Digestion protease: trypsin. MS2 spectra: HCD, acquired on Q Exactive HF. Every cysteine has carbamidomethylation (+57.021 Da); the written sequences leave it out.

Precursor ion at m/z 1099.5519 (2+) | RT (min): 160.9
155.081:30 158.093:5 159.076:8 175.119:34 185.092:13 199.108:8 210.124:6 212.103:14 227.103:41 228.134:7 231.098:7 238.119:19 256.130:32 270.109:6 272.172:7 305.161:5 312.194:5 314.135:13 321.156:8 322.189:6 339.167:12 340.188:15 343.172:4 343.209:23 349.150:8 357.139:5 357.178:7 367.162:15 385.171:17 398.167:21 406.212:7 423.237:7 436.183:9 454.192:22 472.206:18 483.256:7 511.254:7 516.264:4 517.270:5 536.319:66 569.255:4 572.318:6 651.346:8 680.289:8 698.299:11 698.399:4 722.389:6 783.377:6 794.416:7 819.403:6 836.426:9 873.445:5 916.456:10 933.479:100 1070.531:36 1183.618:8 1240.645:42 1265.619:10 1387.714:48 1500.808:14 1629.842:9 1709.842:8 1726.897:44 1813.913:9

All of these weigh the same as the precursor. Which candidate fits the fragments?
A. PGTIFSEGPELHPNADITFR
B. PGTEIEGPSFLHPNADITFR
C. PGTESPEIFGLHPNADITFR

C; PGTESPEIFGLHPNADITFR. Ion matches (b and y): 13 for A, 15 for B and 23 for C.

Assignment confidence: 0.99
Assigned peaks: 155.081 is b2, 158.093 is y1-NH3, 159.076 is int GT, 175.119 is y1, 185.092 is int SP, 199.108 is int PE-CO, 212.103 is int PN, 227.103 is int PE, 228.134 is a3, 231.098 is int TE, 238.119 is b3-H2O, 256.130 is b3, 305.161 is y2-NH3, 314.135 is int ESP, 322.189 is y2, 340.188 is int PEI, 357.178 is a4, 367.162 is b4-H2O, 385.171 is b4, 398.167 is int PNAD, 406.212 is y3-NH3, 423.237 is y3, 454.192 is b5-H2O, 472.206 is b5, 511.254 is int PNADI, 536.319 is y4, 569.255 is b6, 651.346 is y5, 680.289 is b7-H2O, 698.299 is b7, 722.389 is y6, 819.403 is y7-NH3, 836.426 is y7, 916.456 is y8-NH3, 933.479 is y8, 1070.531 is y9, 1183.618 is y10, 1240.645 is y11, 1265.619 is b12, 1387.714 is y12, 1500.808 is y13, 1629.842 is y14, 1726.897 is y15, 1813.913 is y16